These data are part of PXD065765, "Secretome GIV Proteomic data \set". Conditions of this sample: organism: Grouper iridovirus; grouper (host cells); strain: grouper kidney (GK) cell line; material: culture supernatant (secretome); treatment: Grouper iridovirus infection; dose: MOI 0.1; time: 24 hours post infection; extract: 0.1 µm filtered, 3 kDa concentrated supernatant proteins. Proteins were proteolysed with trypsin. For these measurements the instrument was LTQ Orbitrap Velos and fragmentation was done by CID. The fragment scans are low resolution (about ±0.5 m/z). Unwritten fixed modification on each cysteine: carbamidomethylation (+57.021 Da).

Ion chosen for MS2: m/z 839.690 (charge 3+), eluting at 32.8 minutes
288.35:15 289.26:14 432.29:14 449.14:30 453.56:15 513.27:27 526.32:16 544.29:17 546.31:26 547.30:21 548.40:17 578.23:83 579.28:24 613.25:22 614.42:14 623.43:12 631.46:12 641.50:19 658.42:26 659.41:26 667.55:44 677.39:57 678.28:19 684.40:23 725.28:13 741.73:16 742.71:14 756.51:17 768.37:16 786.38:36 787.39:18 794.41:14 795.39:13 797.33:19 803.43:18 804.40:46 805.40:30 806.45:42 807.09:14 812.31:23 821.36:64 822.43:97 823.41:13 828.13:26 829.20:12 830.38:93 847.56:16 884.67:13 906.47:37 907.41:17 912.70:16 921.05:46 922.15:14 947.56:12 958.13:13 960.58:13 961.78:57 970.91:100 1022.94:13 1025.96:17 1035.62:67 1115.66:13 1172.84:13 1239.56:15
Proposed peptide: KCALEDETYEDGAETQVECNR (secure, 99%)
PTMs: only the fixed ones
Elemental formula: C100H157N29O43S2
Explained intensity: 33%
Observed mass: 2516.048 Da
Annotation: y3 = 449.14; y4 = 578.23; y4 M+1 = 579.28; y5 = 677.39; y5 M+1 = 678.28; b13++ = 741.73; b14-H2O++ = 797.33; y6 = 805.40; b14++ = 806.45; y7 = 906.47; y7 M+1 = 907.41; b16++ = 921.05; b8 = 947.56; b17++ = 970.91; y17++ = 1022.94; b18-H2O++ = 1025.96; b10 = 1239.56